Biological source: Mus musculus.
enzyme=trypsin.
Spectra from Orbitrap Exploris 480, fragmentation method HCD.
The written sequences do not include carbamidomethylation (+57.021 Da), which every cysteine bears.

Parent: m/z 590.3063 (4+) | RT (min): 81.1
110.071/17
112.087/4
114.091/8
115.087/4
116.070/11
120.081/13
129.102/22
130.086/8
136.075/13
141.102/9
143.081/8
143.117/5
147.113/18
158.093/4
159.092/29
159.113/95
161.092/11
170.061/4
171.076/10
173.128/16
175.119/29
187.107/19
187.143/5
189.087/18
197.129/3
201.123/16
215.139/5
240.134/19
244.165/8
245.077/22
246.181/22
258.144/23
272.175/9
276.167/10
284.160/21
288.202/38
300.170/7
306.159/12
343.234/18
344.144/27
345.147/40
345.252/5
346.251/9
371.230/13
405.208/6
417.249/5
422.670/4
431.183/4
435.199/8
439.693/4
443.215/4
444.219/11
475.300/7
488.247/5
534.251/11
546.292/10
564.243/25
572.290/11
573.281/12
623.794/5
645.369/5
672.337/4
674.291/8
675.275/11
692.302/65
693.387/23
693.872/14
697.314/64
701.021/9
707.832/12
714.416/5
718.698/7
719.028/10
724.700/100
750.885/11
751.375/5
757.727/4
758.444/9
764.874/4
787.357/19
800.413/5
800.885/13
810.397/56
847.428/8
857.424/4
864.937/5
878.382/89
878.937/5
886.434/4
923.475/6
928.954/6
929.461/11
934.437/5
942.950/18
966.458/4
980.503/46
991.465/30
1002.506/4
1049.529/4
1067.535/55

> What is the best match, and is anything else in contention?
SVASREEVDVQREDLVEEIR
Est. probability: 0.90

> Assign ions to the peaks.
  175.119 y1
  288.202 y2
  417.249 y3
  546.292 y4
  758.444 y6
  1002.506 y8
  750.885 y12^2
  800.413 y13^2
  864.937 y14^2
  929.461 y15^2
  701.021 y17^3
  724.700 y18^3
  757.727 y19^3
  187.107 b2
  258.144 b3
  800.885 b14^2
  534.251 b14^3
  857.424 b15^2
  158.093 y1-NH3
  240.134 b3-H2O
  159.113 a2
  344.144 int. EVD
  443.215 int. EVDV
  444.219 int. ASRE
  112.087 imm(R-NH3)
Another precursor seems to contribute: STLWQEEMR [z=2] - b2 189.087, y2 306.159, y3 435.199, b4 488.247, y4 564.243, y5 692.302, y6 878.382, y7 991.465